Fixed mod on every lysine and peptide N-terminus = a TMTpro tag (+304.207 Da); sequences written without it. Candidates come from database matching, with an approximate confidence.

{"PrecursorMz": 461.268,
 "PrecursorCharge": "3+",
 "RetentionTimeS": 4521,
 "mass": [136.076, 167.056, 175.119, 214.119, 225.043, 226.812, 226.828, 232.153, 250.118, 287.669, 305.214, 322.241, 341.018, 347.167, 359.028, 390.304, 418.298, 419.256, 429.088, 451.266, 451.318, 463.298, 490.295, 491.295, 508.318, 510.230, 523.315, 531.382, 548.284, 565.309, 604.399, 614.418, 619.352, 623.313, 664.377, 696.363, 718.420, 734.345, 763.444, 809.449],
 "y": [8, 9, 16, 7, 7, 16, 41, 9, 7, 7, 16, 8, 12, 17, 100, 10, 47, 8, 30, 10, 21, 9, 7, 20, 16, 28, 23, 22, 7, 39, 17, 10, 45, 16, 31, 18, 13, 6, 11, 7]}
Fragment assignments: {"136.076": "imm Y", "175.119": "y1", "305.214": "tag ion", "451.266": "y3", "463.298": "a1", "491.295": "b1", "548.284": "y4-NH3", "565.309": "y4", "619.352": "b2", "664.377": "y5", "718.420": "b3", "763.444": "y6"}
Suggested sequence: WQVVNYIR [99%]
PTMs: only the fixed ones
Chemical formula: C59[13C]7H101N15[15N]2O15
Calculated mass: 1380.7839 Da
Bonds covered: 6 of 7
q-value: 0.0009
From protein: Cytochrome c domain-containing protein (Bd1611, Q6MML6)
Taxon: Bdellovibrio bacteriovorus
Order taken from the database: Y6-I7

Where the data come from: Species of origin: Bdellovibrio bacteriovorus HD100. Conditions of this sample: strain: HD100 and K-12 MG1655; material: cell pellet; genotype: wild type; medium: Ca/HEPES buffer. The proteins were cleaved with trypsin. These spectra were measured on Orbitrap Fusion Lumos.